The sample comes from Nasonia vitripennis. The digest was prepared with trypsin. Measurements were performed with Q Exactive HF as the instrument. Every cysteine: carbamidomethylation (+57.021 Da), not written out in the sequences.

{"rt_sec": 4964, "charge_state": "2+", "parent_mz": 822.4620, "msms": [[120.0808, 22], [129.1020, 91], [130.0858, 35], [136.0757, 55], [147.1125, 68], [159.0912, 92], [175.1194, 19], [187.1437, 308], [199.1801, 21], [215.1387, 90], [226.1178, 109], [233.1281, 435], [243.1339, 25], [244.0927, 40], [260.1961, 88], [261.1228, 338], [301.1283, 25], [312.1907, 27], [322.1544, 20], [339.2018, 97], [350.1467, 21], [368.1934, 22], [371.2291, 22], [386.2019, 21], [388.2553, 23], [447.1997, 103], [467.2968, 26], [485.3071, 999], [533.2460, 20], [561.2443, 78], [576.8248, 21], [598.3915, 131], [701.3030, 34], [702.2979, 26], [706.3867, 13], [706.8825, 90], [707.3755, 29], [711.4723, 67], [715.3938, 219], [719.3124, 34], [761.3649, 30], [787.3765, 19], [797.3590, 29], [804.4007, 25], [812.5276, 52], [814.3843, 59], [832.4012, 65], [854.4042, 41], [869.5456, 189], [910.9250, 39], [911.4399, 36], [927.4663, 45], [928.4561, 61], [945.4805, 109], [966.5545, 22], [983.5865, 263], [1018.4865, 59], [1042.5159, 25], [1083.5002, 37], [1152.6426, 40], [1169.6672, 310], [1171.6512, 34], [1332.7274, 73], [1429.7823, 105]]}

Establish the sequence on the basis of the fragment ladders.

The 2+ precursor ion, m/z 822.4620, has neutral mass 1642.909 Da.

y ladder, starting at 19.018 for water plus a proton, read from the C-terminus:
y1 147.1125: +128.0947 = K
y2 260.1961: +113.0836 = L/I
y3 388.2553: +128.0592 = Q
y4 485.3071: +97.0518 = P
y5 598.3915: +113.0844 = L/I
y6 711.4723: +113.0808 = L/I
y7 812.5276: +101.0553 = T
y8 869.5456: +57.0180 = G
y9 983.5865: +114.0409 = N
y10 1169.6672: +186.0807 = W
y11 1332.7274: +163.0602 = Y
y12 1429.7823: +97.0549 = P
From the final y ion to the full peptide (MH+): 214.13 = a gap, perhaps L/I + T

b series read N-terminus first; origin at a proton (1.007):
b2 215.1387: +214.1314 = a gap, perhaps L/I + T
b3 312.1907: +97.0520 = P
b 832.4012: +520.2105 = residues left unassigned

That gives <214.1314>PYWNGTLLPQLK; these steps do not settle the rest. Read L as L or I.

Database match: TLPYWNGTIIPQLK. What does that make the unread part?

TL accounts for the 214.1314 gap (calc. 214.132).
Peptide mass: 1642.908 Da (calculated).

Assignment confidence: confident
Peak labels:
ion	m/z
y1-H2O	129.1020
y1-NH3	130.0858
immonium Y	136.0757
y1	147.1125
immonium W	159.0912
a2	187.1437
b2	215.1387
int. PQ	226.1178
int. PY-CO	233.1281
y2	260.1961
int. PY	261.1228
int. WN	301.1283
b3	312.1907
int. YW-CO	322.1544
int. IPQ	339.2018
int. YW	350.1467
y3-NH3	371.2291
int. NGTI	386.2019
y3	388.2553
int. PYW	447.1997
y4-H2O	467.2968
y4	485.3071
int. PYWN	561.2443
y10-NH3^2	576.8248
y5	598.3915
y12-H2O^2	706.3867
y12-NH3^2	706.8825
y6	711.4723
y12^2	715.3938
int. PYWNGT	719.3124
a7	804.4007
y7	812.5276
b7-H2O	814.3843
b7	832.4012
y8	869.5456
y9-NH3	966.5545
y9	983.5865
y10-NH3	1152.6426
y10	1169.6672
y11	1332.7274
y12	1429.7823